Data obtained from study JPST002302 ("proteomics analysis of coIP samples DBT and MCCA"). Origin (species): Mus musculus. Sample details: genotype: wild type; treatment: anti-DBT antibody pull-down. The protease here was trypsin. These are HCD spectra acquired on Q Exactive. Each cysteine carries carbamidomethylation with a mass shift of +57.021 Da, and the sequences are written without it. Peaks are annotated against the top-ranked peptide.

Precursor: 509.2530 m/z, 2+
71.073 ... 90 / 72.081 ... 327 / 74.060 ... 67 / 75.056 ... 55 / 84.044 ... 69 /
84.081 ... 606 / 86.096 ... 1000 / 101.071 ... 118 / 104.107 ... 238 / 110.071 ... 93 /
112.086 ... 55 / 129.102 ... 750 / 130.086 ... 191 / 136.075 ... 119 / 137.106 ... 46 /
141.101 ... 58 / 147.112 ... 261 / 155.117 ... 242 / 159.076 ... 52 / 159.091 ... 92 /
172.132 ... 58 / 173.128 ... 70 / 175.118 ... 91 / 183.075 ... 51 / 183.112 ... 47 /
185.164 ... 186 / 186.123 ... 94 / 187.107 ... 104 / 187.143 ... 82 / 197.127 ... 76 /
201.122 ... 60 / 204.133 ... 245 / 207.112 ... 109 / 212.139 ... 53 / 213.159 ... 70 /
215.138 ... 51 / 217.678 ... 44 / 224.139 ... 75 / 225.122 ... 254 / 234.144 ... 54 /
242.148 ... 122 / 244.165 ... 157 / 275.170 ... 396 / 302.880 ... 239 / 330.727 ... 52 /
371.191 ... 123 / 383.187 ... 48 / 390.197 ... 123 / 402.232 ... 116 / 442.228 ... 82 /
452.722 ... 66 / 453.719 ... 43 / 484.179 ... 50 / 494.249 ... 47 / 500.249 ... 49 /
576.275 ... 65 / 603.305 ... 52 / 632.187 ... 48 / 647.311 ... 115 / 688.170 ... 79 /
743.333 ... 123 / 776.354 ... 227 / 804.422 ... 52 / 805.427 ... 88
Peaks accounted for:
mz,ion
147.112,y1
204.133,y2
275.170,y3
390.197,y4
576.275,y5
647.311,y6
776.354,y7
242.148,b2
371.191,b3
442.228,b4
743.333,b6
129.102,y1-18
130.086,y1-17
186.123,y2-18
187.107,y2-17
224.139,b2-18
225.122,b2-17
500.249,p-18^2
84.044,E-18 immonium
84.081,K-17 immonium
159.091,W immonium
Assignment: (+26)-SKEAWDAGK
ID confidence: probable
Calculated monoisotopic mass: 1016.4927 Da
Mass error: -1.2 ppm
Backbone bonds with an ion: 7 of 8
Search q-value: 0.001
Protein: Acetyl-CoA acetyltransferase, mitochondrial (Acat1, Q8QZT1)
Taxon: Mus musculus
Order not fixed by the main ion series: S1-K2